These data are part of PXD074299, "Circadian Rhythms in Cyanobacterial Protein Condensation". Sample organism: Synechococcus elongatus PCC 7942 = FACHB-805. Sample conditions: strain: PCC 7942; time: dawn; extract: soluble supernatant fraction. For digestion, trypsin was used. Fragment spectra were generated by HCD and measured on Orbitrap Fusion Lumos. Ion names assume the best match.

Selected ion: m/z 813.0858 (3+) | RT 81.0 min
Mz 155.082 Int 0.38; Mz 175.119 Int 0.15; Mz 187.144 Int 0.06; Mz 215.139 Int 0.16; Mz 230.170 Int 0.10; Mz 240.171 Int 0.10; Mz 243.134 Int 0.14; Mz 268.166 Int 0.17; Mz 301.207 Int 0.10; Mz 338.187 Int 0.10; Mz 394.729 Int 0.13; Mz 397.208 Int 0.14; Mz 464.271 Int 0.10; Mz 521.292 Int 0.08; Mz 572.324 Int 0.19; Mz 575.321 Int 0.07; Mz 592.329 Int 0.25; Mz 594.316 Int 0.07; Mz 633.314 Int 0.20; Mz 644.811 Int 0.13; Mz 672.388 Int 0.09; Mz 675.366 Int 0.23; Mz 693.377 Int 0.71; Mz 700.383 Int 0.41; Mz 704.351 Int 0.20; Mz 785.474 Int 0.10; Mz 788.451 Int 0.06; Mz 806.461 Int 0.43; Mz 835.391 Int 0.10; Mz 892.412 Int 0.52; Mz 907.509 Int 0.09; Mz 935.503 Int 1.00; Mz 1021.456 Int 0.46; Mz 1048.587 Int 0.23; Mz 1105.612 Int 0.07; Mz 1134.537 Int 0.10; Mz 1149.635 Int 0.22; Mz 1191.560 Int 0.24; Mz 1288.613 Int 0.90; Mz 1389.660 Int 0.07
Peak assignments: y1 (175.119); y5 (633.314); y6 (704.351); y7 (835.391); y8 (892.412); y9 (1021.456); y10 (1134.537); y11 (1191.560); y12 (1288.613); y12^2 (644.811); y13 (1389.660); b1 (301.207); b2 (464.271); b3 (521.292); b4 (592.329); b5 (693.377); b6 (806.461); b7 (935.503); b8 (1048.587); b9 (1149.635); b5-H2O (675.366); b6-H2O (788.451); a7 (907.509); int PG (155.082); int TL-CO (187.144); int TL (215.139); int LE (243.134); int PGI (268.166); int PGIE (397.208); intact tag (230.170)
ID: [+229.1629]-AYGATLELTPGIEGMAGC[+57.0215]IQR [confident, 99%]
Monoisotopic mass: 2436.2344 Da | Mass error: +0.5 ppm | Matched intensity: 85% | Bond coverage: 17 of 20 | Taxon: Synechococcus elongatus | Order taken from the database: G17-Q20